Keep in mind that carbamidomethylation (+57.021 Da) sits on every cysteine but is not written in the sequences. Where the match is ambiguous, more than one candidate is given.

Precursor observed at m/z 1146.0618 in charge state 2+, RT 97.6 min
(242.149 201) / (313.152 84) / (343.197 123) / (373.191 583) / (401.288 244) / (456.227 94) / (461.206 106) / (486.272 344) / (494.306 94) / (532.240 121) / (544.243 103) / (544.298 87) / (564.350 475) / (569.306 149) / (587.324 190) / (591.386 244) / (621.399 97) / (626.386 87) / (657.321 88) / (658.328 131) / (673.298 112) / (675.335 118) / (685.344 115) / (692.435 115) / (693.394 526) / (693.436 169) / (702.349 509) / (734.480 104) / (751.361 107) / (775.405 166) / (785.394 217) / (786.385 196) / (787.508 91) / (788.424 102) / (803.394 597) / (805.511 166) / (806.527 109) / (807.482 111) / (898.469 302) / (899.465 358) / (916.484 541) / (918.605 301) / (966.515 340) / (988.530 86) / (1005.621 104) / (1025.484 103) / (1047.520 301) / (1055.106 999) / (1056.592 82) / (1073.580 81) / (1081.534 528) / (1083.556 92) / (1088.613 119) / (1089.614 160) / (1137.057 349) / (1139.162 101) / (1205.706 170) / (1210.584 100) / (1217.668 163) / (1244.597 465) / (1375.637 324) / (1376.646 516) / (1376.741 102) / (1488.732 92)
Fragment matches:
242.15 b2
373.19 b3
401.29 y3
461.21 MLTD internal
486.27 b4
564.35 y4
569.31 b5-18
587.32 b5
693.39 y5
702.35 b6
775.41 a7
785.39 b7-18
803.39 b7
898.47 b8-18
899.47 b8-17
916.48 b8
966.52 y7
1025.48 y16^2+
1047.52 b9
1081.53 y8
1137.06 parent-18^2+
1210.58 b10
1244.60 y9
1375.64 y10
1376.65 y10 isotope
1488.73 y11
Peptide: LQMLTDTIMYDCIEYLLR (0.99)
PTMs: only the fixed ones | Formula: C101H163N23O31S3 | Monoisotopic mass: 2290.1047 Da | Precursor mass error: +1.9 ppm | Share of listed intensity explained: 61% | Cleavages seen: 13 of 17 | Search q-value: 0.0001 | Observed mass: 2290.109 Da | Order not shown by the fragments: L1-Q2, C12-I13, L16-R18

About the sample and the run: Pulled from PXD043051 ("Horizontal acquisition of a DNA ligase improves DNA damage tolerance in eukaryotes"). Material from Adineta vaga was analysed. Sample details: material: whole animal soluble protein extract. The protease used was trypsin. The spectra were recorded on timsTOF Pro.